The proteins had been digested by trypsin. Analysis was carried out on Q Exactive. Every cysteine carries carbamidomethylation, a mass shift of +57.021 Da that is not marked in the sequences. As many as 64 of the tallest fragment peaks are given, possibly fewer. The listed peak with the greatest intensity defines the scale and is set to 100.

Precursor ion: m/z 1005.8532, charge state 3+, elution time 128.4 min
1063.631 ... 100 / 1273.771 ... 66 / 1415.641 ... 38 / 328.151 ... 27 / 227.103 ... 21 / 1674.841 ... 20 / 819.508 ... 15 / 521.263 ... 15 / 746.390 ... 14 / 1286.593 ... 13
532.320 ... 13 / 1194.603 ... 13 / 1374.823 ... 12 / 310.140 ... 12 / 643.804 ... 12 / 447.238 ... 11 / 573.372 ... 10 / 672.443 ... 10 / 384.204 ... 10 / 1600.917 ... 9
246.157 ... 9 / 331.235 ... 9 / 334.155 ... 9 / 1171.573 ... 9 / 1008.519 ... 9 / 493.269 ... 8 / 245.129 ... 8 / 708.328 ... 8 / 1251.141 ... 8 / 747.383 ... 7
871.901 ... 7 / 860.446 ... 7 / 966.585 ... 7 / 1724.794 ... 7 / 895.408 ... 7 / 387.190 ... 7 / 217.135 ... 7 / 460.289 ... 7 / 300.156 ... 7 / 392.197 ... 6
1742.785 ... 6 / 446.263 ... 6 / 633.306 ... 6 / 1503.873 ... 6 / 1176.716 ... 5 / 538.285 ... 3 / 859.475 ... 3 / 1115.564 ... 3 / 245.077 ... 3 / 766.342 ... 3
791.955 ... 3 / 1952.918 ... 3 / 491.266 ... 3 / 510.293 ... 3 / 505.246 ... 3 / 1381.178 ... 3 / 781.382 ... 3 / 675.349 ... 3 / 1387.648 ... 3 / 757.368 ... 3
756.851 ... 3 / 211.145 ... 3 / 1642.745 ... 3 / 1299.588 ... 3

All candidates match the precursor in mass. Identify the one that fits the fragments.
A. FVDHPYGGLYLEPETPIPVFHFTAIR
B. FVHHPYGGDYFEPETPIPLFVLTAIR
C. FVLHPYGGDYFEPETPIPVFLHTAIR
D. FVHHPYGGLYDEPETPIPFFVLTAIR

Option D: FVHHPYGGLYDEPETPIPFFVLTAIR. Count the b and y ions that match: 1 for A, 8 for B, 1 for C and 24 for D.

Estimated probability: 99%
Fragment annotation: {"y4": 460.29, "y5 +L": 573.37, "y6 +V": 672.44, "y7 +F": 819.51, "y8 +F": 966.59, "y9 +P": 1063.63, "y9++": 532.32, "y10 +I": 1176.72, "y11 +P": 1273.77, "y12 +T": 1374.82, "y13 +E": 1503.87, "y14 +P": 1600.92, "b3 +FVH": 384.20, "b4 +H": 521.26, "b6 +PY": 781.38, "b10": 1171.57, "b11 +D": 1286.59, "b11++": 643.80, "b12 +E": 1415.64, "b12++": 708.33, "b13++ +P": 756.85, "b15 +ET": 1742.79, "b15++": 871.90, "b17 +PI": 1952.92, "y14-H2O++": 791.96, "a4": 493.27, "a12": 1387.65, "internal PI": 211.15, "internal PF-CO": 217.14, "internal EP": 227.10, "internal DE": 245.08, "internal PF": 245.13, "internal PET-H2O": 310.14, "internal PET": 328.15, "internal PFF": 392.20, "internal PFFV": 491.27, "internal PETPI": 538.29}